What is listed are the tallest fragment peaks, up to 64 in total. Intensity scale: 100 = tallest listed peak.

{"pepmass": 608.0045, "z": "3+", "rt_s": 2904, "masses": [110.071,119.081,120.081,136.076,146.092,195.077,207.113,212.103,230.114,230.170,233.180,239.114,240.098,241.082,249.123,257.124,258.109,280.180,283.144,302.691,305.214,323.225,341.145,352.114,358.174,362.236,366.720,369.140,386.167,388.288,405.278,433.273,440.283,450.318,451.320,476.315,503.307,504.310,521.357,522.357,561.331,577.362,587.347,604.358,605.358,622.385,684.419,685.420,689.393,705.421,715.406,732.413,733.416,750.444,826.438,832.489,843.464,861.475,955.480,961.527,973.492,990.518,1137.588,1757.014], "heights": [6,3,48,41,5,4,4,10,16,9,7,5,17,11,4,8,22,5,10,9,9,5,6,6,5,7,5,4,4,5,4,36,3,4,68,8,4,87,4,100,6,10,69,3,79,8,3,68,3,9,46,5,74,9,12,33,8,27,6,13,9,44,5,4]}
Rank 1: [+304.2071]-GAATQQEFYAK[+304.2071]
Estimated confidence: 99%
Other contenders: none
Elemental formula: C70[13C]14H130N16[15N]4O24
Theoretical neutral mass: 1820.9918 Da
Intensity explained: 84%
Cleavages seen: 10 of 10
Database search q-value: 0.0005
Source protein: Huntingtin-interacting protein 1-related protein (Hip1r, Q99PW9)
Location: 865-875
Taxon: Rattus norvegicus
Observed mass: 1820.992 Da
Residues whose order the peaks leave open: none
Fragment ions:
imm(F)	120.081
imm(Y)	136.076
int TQ-H2O	212.103
int TQ	230.114
int QE-H2O	240.098
int QQ	257.124
int QE	258.109
cleaved tag	305.214
int TQQ	358.174
b1	362.236
int QQE	386.167
a2	405.278
b2	433.273
y1	451.320
a3	476.315
b3	504.310
y2	522.357
a4	577.362
b4-H2O	587.347
b4	605.358
y3	685.420
a5	705.421
b5-H2O	715.406
b5	733.416
y4	832.489
b6-H2O	843.464
b6	861.475
y5	961.527
b7-NH3	973.492
b7	990.518
b8	1137.588

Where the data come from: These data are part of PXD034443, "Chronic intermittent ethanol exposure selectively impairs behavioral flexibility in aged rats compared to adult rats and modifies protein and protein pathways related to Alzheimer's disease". This one is from Rattus norvegicus. Conditions of this sample: material: hippocampus; time: aged (70 weeks old at start); tmt mix: ethanol gavage and water gavage rats; fraction: 2. Protease for the digest: trypsin. Tandem mass spectra were obtained on Q Exactive HF.